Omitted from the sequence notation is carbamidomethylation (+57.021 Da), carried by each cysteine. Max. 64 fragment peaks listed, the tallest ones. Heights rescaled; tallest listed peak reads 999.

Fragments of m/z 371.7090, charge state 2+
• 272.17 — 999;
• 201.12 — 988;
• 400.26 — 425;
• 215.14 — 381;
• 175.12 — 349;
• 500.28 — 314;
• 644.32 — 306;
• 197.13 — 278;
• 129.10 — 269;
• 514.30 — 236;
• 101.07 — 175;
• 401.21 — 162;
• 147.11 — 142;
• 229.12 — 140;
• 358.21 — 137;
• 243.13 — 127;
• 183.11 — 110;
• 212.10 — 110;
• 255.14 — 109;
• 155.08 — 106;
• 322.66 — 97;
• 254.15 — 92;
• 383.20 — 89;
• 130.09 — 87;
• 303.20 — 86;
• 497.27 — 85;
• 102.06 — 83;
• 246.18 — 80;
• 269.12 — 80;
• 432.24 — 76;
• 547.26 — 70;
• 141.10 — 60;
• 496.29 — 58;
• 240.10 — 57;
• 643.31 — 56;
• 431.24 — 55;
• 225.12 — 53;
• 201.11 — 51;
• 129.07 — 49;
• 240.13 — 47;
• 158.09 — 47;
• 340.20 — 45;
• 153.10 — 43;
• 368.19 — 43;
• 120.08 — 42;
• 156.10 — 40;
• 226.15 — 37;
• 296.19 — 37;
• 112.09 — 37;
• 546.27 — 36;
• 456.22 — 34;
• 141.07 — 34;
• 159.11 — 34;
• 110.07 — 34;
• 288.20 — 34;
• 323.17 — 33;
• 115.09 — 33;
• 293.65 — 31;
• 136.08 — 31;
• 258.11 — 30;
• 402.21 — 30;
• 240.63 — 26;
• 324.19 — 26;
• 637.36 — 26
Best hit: DLNPGVK
Probability correct: 0.99
Other possibilities: none
Modifications: none | Calculated mass: 741.4021 Da | Matched intensity: 34% | Source protein: LIM and cysteine-rich domains protein 1 (LMCD1, Q9NZU5) | Protein's organism: Homo sapiens
Marked peaks: 129.10 -> y1-H2O, 130.09 -> y1-NH3, 147.11 -> y1, 201.12 -> a2, 229.12 -> b2, 246.18 -> y2, 254.15 -> internal PGV, 269.12 -> internal NPG, 303.20 -> y3, 368.19 -> internal NPGV, 400.26 -> y4, 497.27 -> y5-NH3, 514.30 -> y5

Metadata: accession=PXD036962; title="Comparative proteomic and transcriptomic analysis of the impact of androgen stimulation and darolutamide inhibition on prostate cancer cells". Organism of origin: Homo sapiens. Sample details: strain: VCaP; material: prostate cancer cell line. Protease used: trypsin. Run on Q Exactive Plus, fragmented with HCD.